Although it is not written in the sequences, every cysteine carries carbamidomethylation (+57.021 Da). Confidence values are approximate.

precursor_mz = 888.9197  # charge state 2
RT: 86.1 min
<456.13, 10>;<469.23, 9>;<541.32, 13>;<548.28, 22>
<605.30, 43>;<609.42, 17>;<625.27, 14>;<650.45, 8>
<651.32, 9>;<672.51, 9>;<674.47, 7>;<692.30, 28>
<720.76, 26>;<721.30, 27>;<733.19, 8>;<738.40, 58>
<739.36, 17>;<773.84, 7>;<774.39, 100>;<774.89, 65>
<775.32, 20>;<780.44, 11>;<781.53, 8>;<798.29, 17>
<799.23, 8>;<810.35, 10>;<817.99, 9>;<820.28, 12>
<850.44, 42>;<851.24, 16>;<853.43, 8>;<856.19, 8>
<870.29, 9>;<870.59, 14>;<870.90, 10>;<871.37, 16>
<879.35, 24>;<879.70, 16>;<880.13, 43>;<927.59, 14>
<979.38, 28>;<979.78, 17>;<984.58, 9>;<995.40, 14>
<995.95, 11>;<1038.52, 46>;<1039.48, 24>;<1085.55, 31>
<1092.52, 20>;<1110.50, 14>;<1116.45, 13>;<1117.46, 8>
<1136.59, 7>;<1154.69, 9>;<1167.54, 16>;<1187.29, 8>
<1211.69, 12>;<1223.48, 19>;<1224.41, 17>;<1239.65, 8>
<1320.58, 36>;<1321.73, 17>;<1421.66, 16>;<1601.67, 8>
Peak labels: [(548.28, "y_4"), (605.30, "y_5 +G"), (692.30, "y_6 +S"), (850.44, "y_8 +GT"), (979.38, "y_9 +E"), (1092.52, "y_10 +I"), (1421.66, "y_13 +ESL"), (927.59, "b_8"), (984.58, "b_9 +G"), (1085.55, "b_10 +T"), (674.47, "y_6-H2O"), (780.44, "b_7-H2O"), (1211.69, "b_12-H2O"), (880.13, "prec-H2O²⁺")]
Peptide matches:
#1 NQIESLIEGTSGPEM[Oxidation]R - firm, 99%
Modifications: oxidation on M15 | Calculated mass: 1775.8360 Da | Intensity explained: 27% | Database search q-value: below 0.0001 | Precursor neutral mass: 1775.825 Da | Residues the ladder does not order: N1-I3, E4-L6, P13-R16

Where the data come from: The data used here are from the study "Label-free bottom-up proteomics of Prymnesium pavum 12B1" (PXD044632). Sample: Prymnesium parvum. Experimental condition: strain: 12B1; material: lyophilized cell pellet; extract: tryptic peptides (urea/SDS lysate). Protein digestion was performed with trypsin. Instrument used: Orbitrap Fusion. Fragmentation used: CID. MS2 resolution: low (0.5 m/z tolerance).